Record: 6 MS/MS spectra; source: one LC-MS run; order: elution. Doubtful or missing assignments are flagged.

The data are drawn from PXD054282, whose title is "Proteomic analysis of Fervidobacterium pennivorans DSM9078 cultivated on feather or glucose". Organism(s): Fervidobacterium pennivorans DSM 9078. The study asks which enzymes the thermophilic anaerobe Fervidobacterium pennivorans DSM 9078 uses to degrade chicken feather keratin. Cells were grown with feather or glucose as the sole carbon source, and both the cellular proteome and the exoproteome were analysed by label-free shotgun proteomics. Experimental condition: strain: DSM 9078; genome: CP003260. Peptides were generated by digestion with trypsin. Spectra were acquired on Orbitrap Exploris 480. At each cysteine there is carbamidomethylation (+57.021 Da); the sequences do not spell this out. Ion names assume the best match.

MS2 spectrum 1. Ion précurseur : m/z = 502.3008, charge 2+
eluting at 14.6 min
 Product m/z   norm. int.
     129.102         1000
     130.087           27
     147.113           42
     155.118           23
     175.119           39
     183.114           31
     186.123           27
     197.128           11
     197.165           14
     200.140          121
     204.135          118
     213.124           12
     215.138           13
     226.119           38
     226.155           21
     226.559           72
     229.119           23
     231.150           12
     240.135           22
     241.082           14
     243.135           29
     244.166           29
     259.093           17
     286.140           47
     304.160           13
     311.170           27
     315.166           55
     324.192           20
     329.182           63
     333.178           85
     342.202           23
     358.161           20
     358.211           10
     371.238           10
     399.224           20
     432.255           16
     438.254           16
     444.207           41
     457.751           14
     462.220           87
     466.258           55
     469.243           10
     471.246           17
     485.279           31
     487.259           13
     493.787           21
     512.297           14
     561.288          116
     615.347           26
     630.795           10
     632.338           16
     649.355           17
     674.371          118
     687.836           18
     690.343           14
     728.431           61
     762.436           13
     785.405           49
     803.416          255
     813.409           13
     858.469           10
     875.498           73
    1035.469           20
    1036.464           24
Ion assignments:
y1 +K 147.113
y2 +P 244.166
y3 +N 358.211
y5 +KE 615.347
y6 +L 728.431
y7 +F 875.498
y7++ 438.254
y1-H2O 129.102
y1-NH3 130.087
y2-H2O 226.155
y4-H2O 469.243
y7-NH3 858.469
precursor-NH3++ 493.787
Sequences that fit:
1. KFLKENPK, 90%

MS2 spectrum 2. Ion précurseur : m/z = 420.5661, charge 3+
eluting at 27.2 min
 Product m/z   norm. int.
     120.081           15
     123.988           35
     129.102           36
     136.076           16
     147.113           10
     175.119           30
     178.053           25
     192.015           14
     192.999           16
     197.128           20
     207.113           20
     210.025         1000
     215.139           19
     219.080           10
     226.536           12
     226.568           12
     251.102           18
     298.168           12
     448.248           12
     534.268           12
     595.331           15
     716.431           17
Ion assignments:
y1 +K 147.113
y6 716.431
y1-H2O 129.102
a2 215.139
Sequences that fit:
1. LEDSVAELQKK, 60%

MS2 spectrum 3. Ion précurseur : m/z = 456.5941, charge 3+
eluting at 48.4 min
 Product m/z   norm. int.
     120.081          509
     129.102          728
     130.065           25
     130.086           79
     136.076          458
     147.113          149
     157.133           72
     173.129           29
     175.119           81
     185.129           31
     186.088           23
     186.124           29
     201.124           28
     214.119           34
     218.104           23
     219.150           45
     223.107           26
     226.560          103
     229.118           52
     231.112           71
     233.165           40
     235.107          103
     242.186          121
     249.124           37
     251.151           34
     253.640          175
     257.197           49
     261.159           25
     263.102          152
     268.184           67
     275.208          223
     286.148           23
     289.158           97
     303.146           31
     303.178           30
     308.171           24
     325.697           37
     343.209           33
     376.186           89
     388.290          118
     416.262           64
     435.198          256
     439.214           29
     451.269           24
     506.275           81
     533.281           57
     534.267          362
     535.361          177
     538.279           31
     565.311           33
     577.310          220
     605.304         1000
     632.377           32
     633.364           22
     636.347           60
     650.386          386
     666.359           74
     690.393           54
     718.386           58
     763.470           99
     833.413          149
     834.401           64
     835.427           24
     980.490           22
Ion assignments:
y1 +K 147.113
y2 +K 275.208
y3 +L 388.290
y4 +F 535.361
y4++ 268.184
y5 +D 650.386
y5++ 325.697
y6 +I 763.470
b3 +YRD 435.198
b3++ 218.104
b4 +V 534.267
b5 +A 605.304
b6 +I 718.386
b7 +D 833.413
b8 +F 980.490
y1-H2O 129.102
y1-NH3 130.086
y2-H2O 257.197
y5-H2O 632.377
y5-NH3 633.364
b2-NH3 303.146
b9-H2O++ 538.279
a4 506.275
a5 577.310
a6 690.393
internal-AI-CO 157.133
internal-AI 185.129
internal-ID-CO 201.124
internal-ID 229.118
internal-FL-CO 233.165
internal-DF-CO 235.107
internal-LK 242.186
internal-FL 261.159
internal-DF 263.102
internal-IDF 376.186
imm F 120.081
imm Y 136.076
Sequences that fit:
1. YRDVAIDFLKK, 99%

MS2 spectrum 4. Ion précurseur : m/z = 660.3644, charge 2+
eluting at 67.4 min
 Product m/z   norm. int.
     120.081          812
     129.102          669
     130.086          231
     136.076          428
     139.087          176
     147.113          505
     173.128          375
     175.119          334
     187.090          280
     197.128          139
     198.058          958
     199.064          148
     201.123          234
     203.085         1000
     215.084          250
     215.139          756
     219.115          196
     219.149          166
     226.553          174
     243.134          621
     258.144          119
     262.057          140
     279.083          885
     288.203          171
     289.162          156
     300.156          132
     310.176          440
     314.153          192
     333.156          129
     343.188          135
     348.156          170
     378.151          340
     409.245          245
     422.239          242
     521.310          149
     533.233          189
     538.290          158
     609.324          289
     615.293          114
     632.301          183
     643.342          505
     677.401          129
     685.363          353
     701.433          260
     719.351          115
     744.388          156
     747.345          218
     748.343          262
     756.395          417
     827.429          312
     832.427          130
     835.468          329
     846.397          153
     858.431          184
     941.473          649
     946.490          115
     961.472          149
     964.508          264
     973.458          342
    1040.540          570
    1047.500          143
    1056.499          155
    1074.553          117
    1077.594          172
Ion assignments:
y1 +K 147.113
y3 +FQ 422.239
y4 +V 521.310
y6 +GV 677.401
y8 +GT 835.468
y9 +E 964.508
y10 +L 1077.594
b2 +EL 243.134
y1-H2O 129.102
y1-NH3 130.086
y2-NH3 258.144
y9-H2O 946.490
a2 215.139
internal-LEG 300.156
imm F 120.081
Sequences that fit:
1. ELLEGTGVVFQK, 99%
Probably mixed in: M[Oxidation]MVNAFAEVYK [z=2] - b2 279.083, y2 310.176, b3 378.151, y3 409.245, y4 538.290, y5 609.324, y6 756.395, y7 827.429, y8 941.473, y9 1040.540

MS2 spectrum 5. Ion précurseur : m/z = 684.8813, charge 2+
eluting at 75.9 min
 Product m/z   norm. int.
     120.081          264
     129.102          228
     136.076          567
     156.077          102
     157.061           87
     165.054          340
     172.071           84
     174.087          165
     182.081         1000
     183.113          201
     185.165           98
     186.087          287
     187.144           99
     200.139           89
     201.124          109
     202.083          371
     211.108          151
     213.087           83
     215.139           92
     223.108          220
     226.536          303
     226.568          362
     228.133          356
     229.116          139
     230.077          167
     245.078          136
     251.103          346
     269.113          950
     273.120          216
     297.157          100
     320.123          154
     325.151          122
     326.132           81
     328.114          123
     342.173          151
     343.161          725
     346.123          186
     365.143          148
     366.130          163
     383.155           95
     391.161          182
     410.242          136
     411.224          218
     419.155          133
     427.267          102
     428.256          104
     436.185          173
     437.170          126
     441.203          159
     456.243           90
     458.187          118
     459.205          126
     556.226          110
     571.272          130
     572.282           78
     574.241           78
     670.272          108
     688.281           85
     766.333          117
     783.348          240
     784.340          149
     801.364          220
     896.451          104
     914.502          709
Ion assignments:
y8 914.502
b4 342.173
y1-H2O 129.102
b4-NH3 325.151
Sequences that fit:
1. LGNGIPPVTEMLK, 60%

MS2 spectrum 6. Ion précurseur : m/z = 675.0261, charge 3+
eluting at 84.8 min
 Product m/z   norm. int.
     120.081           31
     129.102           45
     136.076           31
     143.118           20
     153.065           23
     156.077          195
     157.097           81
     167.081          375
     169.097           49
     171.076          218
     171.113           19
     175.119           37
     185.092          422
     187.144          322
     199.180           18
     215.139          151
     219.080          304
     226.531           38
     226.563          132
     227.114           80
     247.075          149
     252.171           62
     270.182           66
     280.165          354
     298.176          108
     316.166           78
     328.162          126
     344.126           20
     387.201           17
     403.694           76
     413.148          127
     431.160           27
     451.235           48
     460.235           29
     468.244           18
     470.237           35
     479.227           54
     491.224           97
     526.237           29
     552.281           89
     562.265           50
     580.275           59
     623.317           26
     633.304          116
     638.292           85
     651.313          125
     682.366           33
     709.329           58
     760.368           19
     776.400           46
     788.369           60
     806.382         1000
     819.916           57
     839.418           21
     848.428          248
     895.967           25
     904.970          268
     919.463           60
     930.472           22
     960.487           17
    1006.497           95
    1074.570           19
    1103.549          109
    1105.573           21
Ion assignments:
y1 +R 175.119
y11++ 682.366
y13++ +GM 776.400
y14++ +S 819.916
y15++ +G 848.428
y16++ +L 904.970
b2 +TL 215.139
y7-NH3 960.487
y15-H2O++ 839.418
y16-H2O++ 895.967
a2 187.144
imm F 120.081
Sequences that fit:
1. TLLGSGMSSVLFEQIRER, 90%